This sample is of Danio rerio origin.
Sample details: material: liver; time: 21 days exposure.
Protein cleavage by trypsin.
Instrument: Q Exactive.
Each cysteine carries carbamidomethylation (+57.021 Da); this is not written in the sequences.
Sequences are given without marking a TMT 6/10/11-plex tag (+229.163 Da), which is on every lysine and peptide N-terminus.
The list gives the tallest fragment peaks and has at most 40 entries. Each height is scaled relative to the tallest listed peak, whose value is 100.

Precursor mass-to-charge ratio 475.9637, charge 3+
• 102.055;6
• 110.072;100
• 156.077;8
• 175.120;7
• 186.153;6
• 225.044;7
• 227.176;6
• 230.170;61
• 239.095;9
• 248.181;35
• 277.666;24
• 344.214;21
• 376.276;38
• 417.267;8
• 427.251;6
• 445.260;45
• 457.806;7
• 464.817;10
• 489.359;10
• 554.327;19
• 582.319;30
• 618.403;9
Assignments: 110.072 (imm(H)); 230.170 (tag ion); 445.260 (b(2)+); 376.276 (y(1)+); 582.319 (b(3)+); 344.214 (b(1)+); 554.327 (a(3)+); 489.359 (y(2)+); 618.403 (y(3)+); 417.267 (a(2)+); 427.251 (b(2)-H2O+); 102.055 (imm(E)); 227.176 (int(LL))
Peptide call: NTHLLELK
Est. probability: 99%
Modified residues: only the fixed ones; Formula: C59[13C]8H114N14[15N]2O17; Calculated monoisotopic mass: 1424.8757 Da; Error: -4.5 ppm; Intensity explained: 76%; Bonds covered: 6 of 7; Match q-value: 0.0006; Protein match: 2-oxoglutarate dehydrogenase complex component E1 (ogdha, A0A8M2BJT5); Residues: 1031-1038; Observed mass: 1424.869 Da; Order not fixed by the main ion series: none